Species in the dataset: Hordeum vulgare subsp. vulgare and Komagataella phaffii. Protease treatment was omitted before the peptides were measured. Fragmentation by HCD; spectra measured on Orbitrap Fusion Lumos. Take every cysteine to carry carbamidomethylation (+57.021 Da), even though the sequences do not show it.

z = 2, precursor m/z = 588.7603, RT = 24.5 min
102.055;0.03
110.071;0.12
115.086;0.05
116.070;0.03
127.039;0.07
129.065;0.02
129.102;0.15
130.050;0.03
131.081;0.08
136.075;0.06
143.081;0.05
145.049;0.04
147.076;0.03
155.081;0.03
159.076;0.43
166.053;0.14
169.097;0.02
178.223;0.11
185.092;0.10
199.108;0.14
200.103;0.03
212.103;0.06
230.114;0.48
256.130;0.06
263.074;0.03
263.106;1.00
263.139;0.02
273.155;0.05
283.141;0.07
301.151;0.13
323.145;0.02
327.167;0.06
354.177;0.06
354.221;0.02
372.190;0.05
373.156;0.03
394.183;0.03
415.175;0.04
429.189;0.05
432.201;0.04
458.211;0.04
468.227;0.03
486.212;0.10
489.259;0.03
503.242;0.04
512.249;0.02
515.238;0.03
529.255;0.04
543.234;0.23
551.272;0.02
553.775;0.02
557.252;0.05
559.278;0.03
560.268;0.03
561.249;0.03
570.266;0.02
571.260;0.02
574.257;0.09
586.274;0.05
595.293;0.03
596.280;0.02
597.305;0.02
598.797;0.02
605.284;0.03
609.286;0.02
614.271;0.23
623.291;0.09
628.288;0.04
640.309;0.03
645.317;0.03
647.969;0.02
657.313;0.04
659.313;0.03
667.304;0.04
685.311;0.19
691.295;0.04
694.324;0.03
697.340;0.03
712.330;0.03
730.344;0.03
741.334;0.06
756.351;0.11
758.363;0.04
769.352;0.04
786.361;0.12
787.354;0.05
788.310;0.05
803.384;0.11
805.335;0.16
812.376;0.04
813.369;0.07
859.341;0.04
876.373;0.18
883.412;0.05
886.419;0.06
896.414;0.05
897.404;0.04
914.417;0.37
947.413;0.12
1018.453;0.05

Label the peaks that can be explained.
166.05 [y1 +M[Oxidation]] | 263.11 [y2 +P] | 691.30 [y5 +HYQ] | 805.34 [y7 +GG] | 876.37 [y8 +A] | 947.41 [y9 +A] | 1018.45 [y10 +A] | 159.08 [b2 +TG] | 230.11 [b3 +A] | 301.15 [b4 +A] | 372.19 [b5 +A] | 623.29 [b8 +GGH] | 786.36 [b9 +Y] | 914.42 [b10 +Q] | 102.06 [y1-CH4SO] | 199.11 [y2-CH4SO] | 327.17 [y3-CH4SO] | 373.16 [y3-H2O] | 741.33 [y7-CH4SO] | 788.31 [y7-NH3] | 812.38 [y8-CH4SO] | 859.34 [y8-NH3] | 883.41 [y9-CH4SO] | 212.10 [b3-H2O] | 283.14 [b4-H2O] | 354.18 [b5-H2O] | 468.23 [b7-H2O] | 605.28 [b8-H2O] | 896.41 [b10-H2O] | 897.40 [b10-NH3] | 131.08 [a2] | 273.16 [a4] | 758.36 [a9] | 886.42 [a10] | 115.09 [int AA-CO] | 129.07 [int GA] | 143.08 [int AA] | 200.10 [int GAA] | 415.18 [int GGHY] | 429.19 [int HYQ] | 486.21 [int GHYQ] | 110.07 [Imm-H] | 136.08 [Imm-Y]

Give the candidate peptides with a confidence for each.
TGAAAGGHYQPM[Oxidation] - 0.99

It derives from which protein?
Dhn4 (Dhn4, A3RHG5, Hordeum vulgare), residues 37 to 48; the same sequence is also encoded elsewhere (other genes: 1).

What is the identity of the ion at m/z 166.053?
m/z 166.053 is labelled y1, which refers to the last residue (M), charge 1+.

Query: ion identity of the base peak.
For m/z 263.106, the assignment is y2: the last 2 residues (PM), charge 1+.